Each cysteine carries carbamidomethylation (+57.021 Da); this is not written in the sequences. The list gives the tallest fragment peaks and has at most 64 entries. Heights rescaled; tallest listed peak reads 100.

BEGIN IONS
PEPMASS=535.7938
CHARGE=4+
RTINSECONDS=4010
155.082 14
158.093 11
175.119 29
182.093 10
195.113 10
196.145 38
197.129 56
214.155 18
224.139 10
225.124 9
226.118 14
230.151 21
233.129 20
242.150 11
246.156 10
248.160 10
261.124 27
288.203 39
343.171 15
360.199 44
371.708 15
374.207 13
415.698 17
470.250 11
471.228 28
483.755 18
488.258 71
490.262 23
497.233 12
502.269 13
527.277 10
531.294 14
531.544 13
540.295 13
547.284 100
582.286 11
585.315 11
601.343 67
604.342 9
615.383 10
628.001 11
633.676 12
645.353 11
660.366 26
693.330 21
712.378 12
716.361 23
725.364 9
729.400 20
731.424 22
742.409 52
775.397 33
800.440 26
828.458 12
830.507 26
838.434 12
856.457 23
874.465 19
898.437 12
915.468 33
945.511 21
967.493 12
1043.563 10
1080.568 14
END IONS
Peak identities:
y1-NH3 158.09
y1 175.12
a2 214.16
b2-H2O 224.14
b2-NH3 225.12
b2 242.15
y2 246.16
y3-NH3 343.17
y3 360.20
y4-H2O 470.25
y4-NH3 471.23
b8-H2O++ 483.76
y4 488.26
precursor-H2O++++ 531.29
precursor-NH3++++ 531.54
b9-H2O++ 540.30
y5 601.34
b10-H2O++ 604.34
y16+++ 633.68
y6-NH3 712.38
y6 729.40
y7 800.44
a7 828.46
b7-H2O 838.43
b7 856.46
y8-NH3 898.44
y8 915.47
b8-NH3 967.49
y9 1043.56
b9-NH3 1080.57
Candidate peptides:
* QIEELRSQIKDAQLQNAR: very strong
PTMs: none; Error: +3.0 ppm; Matched intensity: 44%; Protein: Keratin, type I cytoskeletal 20 (KRT20, P35900); Species: Homo sapiens; Residues the ladder does not order: Q1-I2, E3-S7, Q8-I9

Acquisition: Source organism: Homo sapiens. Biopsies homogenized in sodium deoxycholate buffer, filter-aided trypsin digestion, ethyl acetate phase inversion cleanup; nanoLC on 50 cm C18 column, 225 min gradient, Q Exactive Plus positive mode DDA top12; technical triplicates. Peptides were generated by digestion with trypsin. Fragmented by HCD.